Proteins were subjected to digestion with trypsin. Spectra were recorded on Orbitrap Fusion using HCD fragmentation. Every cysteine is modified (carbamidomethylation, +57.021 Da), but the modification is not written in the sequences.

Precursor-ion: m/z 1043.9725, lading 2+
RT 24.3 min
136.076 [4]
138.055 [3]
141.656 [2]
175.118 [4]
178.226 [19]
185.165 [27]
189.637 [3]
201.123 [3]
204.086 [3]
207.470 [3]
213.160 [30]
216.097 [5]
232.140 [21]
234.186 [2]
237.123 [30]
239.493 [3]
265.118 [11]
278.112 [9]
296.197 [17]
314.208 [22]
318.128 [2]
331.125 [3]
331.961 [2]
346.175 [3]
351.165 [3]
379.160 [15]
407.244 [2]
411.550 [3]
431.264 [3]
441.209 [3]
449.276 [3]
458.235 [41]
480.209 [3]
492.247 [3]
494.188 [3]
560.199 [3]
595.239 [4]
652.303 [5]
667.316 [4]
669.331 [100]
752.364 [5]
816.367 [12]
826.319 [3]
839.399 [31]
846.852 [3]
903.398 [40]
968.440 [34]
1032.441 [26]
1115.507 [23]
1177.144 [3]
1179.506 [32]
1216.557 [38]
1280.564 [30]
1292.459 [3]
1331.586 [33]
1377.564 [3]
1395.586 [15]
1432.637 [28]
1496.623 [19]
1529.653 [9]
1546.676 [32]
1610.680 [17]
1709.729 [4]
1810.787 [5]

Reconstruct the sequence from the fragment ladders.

Since the precursor at m/z 1043.9725 has charge 2+, its neutral mass is 2085.930 Da.

Series: y; read from: C-terminus; start: water plus a proton (19.018):
y1 175.118: +156.100 = R
y2 232.140: +57.022 = G
y4 458.235: +226.095 = a gap, perhaps E + P
y6 669.331: +211.096 = a gap, perhaps N + P
y7 816.367: +147.036 = M(+15.99)
y8 903.398: +87.031 = S
y9 1032.441: +129.043 = E
y10 1179.506: +147.065 = F
y11 1280.564: +101.058 = T
y12 1395.586: +115.022 = D
y13 1496.623: +101.037 = T
y14 1610.680: +114.057 = N
Remaining mass between the last y ion and MH+: 476.26 = an unresolved gap

b ions, from the N-terminus, starting at a proton (1.007):
b2 213.160: +212.153 = a gap, perhaps L/I + V
b3 314.208: +101.048 = T

Between the cleavages of b 314.208 and y 1610.680, by the precursor mass: 163.06 = Y

Together the steps give <212.153>TYNTDTFESM[+15.9949]<211.096><226.095>GR, with each open stretch written as its mass.

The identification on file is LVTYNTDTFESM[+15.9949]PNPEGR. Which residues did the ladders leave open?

212.153 Da is LV, whose residues add up to 212.152.
211.096 Da is PN, whose residues add up to 211.096.
226.095 Da is PE, whose residues add up to 226.095.
Whole peptide: calculated 2085.931 Da, measured 2085.930.

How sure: almost certain, 99%
Peak labels: 669.331 is y6, 458.235 is y4, 903.398 is y8, 1216.557 is y11-CH4SO, 968.440 is y9-CH4SO, 1331.586 is y12-CH4SO, 1179.506 is y10, 1546.676 is y14-CH4SO, 839.399 is y8-CH4SO, 213.160 is b2, 1280.564 is y11, 237.123 is int TY-CO, 1432.637 is y13-CH4SO, 185.165 is a2, 1032.441 is y9, 1115.507 is y10-CH4SO, 314.208 is b3, 232.140 is y2, 1496.623 is y13, 1610.680 is y14, 296.197 is b3-H2O, 1395.586 is y12, 379.160 is int TYN, 816.367 is y7, 265.118 is int TY, 278.112 is int YN, 752.364 is y7-CH4SO, 216.097 is int NT, 1810.787 is y16-CH4SO, 652.303 is y6-NH3, 1709.729 is b15-NH3, 175.118 is y1, 136.076 is immonium Y, 1377.564 is y12-H2O, 480.209 is int TYNT, 201.123 is int VT, 441.209 is y4-NH3, 494.188 is int YNTD, 331.125 is int NTD, 318.128 is int TDT